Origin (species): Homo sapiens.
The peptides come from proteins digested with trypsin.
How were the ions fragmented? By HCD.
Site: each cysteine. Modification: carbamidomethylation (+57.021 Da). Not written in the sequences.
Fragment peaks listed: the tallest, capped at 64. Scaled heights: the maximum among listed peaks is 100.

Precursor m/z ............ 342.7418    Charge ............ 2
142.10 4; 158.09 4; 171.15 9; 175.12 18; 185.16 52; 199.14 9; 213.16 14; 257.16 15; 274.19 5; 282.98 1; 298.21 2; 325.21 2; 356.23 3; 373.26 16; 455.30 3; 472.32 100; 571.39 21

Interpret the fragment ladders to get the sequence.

Precursor m/z 342.7418, charge 2+, neutral mass 683.469 Da.

The y series goes from the C-terminus, and its starting value is water plus a proton (19.018):
y1 175.12: +156.10 = R
y2 274.19: +99.07 = V
y3 373.26: +99.07 = V
y4 472.32: +99.06 = V
y5 571.39: +99.07 = V
Gap from the last y ion to MH+: 113.09 = L/I

With a calculated mass of 683.469 Da, IVVVVR is the matched peptide. These steps cannot tell L from I.

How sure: 0.99
Identified fragments: y1 +R (175.12) | y2 +V (274.19) | y3 +V (373.26) | y4 +V (472.32) | y5 +V (571.39) | b2 +IV (213.16) | y1-NH3 (158.09) | y2-NH3 (257.16) | y3-NH3 (356.23) | y4-NH3 (455.30) | a2 (185.16) | internal-VV-CO (171.15) | internal-VV (199.14) | internal-VVV (298.21)